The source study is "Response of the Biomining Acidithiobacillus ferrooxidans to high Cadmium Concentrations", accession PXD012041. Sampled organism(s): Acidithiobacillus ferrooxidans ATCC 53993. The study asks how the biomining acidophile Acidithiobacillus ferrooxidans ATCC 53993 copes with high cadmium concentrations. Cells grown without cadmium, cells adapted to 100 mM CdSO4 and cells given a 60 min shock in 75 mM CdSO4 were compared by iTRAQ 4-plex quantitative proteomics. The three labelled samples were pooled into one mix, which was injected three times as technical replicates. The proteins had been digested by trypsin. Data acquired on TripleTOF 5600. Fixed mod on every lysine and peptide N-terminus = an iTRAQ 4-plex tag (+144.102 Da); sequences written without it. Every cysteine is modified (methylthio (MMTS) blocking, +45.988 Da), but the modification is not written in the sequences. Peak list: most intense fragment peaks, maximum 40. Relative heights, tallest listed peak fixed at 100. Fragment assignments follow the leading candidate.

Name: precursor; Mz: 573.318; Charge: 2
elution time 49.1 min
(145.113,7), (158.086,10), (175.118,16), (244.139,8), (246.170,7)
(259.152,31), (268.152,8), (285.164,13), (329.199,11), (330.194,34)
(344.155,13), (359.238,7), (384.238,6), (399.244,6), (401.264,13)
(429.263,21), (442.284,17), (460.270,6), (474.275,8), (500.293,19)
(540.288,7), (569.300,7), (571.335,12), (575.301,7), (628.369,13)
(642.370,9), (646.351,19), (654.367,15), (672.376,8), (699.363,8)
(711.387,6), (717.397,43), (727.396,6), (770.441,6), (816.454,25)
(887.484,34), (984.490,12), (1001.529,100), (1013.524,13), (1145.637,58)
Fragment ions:
  175.118 y_1
  474.275 y_4
  646.351 y_6
  717.397 y_7
  816.454 y_8
  887.484 y_9
  259.152 b_1
  330.194 b_2
  429.263 b_3
  500.293 b_4
  571.335 b_5
  672.376 b_6
  344.155 y_3-NH3
  654.367 b_6-H2O
  401.264 a_3
  1145.637 prec
Candidate peptides:
#1 NAVAATLADR [99%]
Modifications: only the fixed ones; Formula: C45[13C]3H84N15[15N]O16; Calculated monoisotopic mass: 1144.6322 Da; Explained intensity: 55%; Protein match: Aminopeptidase N (DN052_00110, A0A2W1K3T0); Location: 600-609; Taxon: Acidithiobacillus ferrooxidans; Observed mass: 1144.621 Da